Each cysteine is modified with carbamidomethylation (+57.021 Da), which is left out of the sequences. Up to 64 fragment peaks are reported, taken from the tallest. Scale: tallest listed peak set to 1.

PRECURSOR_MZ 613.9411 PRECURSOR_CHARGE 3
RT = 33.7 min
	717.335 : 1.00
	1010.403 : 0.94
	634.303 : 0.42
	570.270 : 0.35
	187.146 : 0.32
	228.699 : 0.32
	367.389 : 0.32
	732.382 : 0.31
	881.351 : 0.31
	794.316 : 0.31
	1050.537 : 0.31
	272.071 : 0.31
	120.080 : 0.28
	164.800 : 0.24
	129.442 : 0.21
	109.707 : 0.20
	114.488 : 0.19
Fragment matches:
mz,ion
570.270,y5
717.335,y6
634.303,b5
794.316,b6
881.351,b7
1010.403,b8
120.080,imm F
Candidate: RQYADCSEIFNDGHK
Confidence in the match: fairly high, 90%
Modified residues: only the fixed ones; Calculated monoisotopic mass: 1838.8006 Da; Precursor error: +0.5 ppm; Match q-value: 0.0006; Protein match: Fibrinogen-like protein 1 (FGL1, A0A6J2DN66); Species: Zalophus californianus; Order not shown by the fragments: R1-D5, N11-K15

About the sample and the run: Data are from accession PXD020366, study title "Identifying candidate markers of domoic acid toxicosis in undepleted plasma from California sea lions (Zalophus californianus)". Organism(s): Zalophus californianus. Re-analysis of undepleted plasma from California sea lions with or without chronic domoic acid toxicosis, to find candidate protein markers of the disease. 31 plasma samples (14 with toxicosis, 17 without) were analysed in randomized order by label-free shotgun proteomics, with a pooled sample as technical replicate. Protease: trypsin. The instrument in this experiment was Orbitrap Fusion Lumos.